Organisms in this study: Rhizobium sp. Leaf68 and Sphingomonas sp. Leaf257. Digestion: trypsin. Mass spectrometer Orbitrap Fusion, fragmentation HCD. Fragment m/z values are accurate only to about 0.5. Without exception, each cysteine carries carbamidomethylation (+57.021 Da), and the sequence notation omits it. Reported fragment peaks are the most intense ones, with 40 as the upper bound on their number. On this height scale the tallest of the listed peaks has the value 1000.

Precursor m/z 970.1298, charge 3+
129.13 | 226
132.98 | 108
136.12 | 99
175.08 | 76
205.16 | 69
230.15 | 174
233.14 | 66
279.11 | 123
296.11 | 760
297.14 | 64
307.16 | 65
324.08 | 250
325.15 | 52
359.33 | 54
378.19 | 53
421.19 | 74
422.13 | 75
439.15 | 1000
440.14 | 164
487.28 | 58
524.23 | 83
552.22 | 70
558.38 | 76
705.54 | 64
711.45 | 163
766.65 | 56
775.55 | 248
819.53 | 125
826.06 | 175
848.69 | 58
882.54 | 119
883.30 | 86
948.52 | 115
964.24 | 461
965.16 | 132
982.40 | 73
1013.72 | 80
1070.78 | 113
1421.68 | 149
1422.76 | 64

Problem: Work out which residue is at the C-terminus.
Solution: Residue: arginine (R).

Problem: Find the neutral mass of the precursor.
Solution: 2907.368 Da; that is (m/z − 1.00728) times 3.

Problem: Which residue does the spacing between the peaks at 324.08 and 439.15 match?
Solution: The two peaks differ by 115.07; this matches aspartate (D), residue mass 115.03.

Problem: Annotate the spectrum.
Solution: 175.08 (y1 +R) | 359.33 (y3 +AI) | 487.28 (y4 +Q) | 558.38 (y5 +A) | 705.54 (y6 +F) | 819.53 (y7 +N) | 948.52 (y8 +E) | 1421.68 (y12) | 711.45 (y12²⁺) | 775.55 (y13²⁺ +K) | 826.06 (y14²⁺ +T) | 882.54 (y15²⁺ +I) | 1013.72 (y17²⁺ +VY) | 1070.78 (y18²⁺ +N) | 324.08 (b2 +CY) | 439.15 (b3 +D) | 552.22 (b4 +L) | 982.40 (b8) | 421.19 (b3-H2O) | 422.13 (b3-NH3) | 132.98 (a1) | 296.11 (a2) | 524.23 (a4) | 136.12 (Imm-Y) | 440.14 (b3 iso1) | 1422.76 (y12 iso1)

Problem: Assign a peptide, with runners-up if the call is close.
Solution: CYDLGCNVYITKPVNYENFAQAIR
Confidence: confident, 99%
Runners-up: n/a

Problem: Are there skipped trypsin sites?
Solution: No missed sites.